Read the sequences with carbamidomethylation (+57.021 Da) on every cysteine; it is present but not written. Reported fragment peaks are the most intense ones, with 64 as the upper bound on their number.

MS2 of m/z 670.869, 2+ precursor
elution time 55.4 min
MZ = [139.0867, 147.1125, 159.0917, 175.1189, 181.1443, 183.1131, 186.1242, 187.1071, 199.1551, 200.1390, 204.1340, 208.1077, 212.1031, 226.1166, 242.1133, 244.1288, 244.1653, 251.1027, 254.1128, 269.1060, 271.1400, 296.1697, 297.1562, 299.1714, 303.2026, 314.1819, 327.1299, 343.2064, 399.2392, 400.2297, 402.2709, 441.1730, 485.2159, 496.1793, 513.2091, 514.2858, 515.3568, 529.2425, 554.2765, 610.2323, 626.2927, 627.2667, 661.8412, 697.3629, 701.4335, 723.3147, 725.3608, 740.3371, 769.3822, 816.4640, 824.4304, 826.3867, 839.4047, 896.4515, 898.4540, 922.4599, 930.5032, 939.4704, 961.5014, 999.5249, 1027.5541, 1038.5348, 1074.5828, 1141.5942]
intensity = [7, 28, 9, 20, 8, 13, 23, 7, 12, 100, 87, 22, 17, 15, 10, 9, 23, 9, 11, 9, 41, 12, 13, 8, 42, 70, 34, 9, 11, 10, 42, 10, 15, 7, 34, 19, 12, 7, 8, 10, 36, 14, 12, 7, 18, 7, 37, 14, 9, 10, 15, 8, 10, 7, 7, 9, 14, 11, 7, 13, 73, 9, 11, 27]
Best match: AKNPNDWIVVGK - 0.99
Chemical formula: C61H97N17O17; Monoisotopic mass: 1339.7248 Da; Explained intensity: 67%; Source protein: Glutamate and aspartate transporter subunit periplasmic-binding component of ABC superfamily (gltI, Q1LRE1); Species: Cupriavidus metallidurans
Identified fragments: 147.11 = y1, 159.09 = W immonium, 183.11 = b2-17, 186.12 = y2-18, 187.11 = y2-17, 200.14 = b2, 204.13 = y2, 212.10 = internal-NP, 296.17 = b3-18, 297.16 = b3-17, 303.20 = y3, 314.18 = b3, 327.13 = internal-PND, 399.24 = internal-WIV, 402.27 = y4, 441.17 = internal-NPND, 513.21 = internal-PNDW, 514.29 = y9^2, 515.36 = y5, 529.24 = internal-NDWI, 626.29 = internal-PNDWI, 701.43 = y6, 725.36 = internal-PNDWIV, 816.46 = y7, 826.39 = b7, 930.50 = y8, 939.47 = b8, 1027.55 = y9, 1038.53 = b9, 1141.59 = y10

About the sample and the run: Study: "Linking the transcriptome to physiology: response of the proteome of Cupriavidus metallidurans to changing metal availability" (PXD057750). Taxon: Cupriavidus metallidurans CH34. enzyme=trypsin. The instrument was Orbitrap Exploris 480, and the fragmentation method was HCD.